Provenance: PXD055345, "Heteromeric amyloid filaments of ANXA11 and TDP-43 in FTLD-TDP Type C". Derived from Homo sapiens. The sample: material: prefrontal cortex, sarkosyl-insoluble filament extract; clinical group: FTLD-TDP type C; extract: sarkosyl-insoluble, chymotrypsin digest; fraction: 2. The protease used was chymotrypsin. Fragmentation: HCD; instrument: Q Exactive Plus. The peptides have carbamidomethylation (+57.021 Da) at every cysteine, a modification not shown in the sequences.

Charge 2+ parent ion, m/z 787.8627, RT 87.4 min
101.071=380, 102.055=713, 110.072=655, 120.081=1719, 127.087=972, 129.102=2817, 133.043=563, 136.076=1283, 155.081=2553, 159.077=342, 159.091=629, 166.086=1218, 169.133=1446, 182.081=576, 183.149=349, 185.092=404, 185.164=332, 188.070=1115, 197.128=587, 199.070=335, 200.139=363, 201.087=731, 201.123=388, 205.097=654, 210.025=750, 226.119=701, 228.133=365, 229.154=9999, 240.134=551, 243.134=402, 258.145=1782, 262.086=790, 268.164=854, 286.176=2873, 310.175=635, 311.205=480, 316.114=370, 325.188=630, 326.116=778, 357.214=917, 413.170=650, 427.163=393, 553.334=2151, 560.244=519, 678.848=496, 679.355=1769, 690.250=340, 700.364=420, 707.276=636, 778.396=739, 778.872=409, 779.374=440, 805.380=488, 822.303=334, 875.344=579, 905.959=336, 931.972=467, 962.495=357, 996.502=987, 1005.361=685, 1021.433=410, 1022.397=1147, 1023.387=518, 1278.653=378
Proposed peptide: AEDPSNNFM[+15.9949]PVAGPL
Probability correct: 99%
Competing matches: none close
Modified residues: oxidation on M9
Precursor error: +1.6 ppm
Share of listed intensity explained: 44%
Bond coverage: 8 of 14
Residues the ladder does not order: A1-E2, S5-F8, P10-V11, P14-L15
Fragment ions:
y2 229.15
y3 286.18
y4 357.21
y6 553.33
y7 700.36
b2 201.09
b3 316.11
b4 413.17
b8 875.34
b9 1022.40
y3-H2O 268.16
b9-NH3 1005.36
int(AGP) 226.12
int(VAG) 228.13
int(PVAG) 325.19
int(PSNNF) 560.24
imm E 102.06
imm F 120.08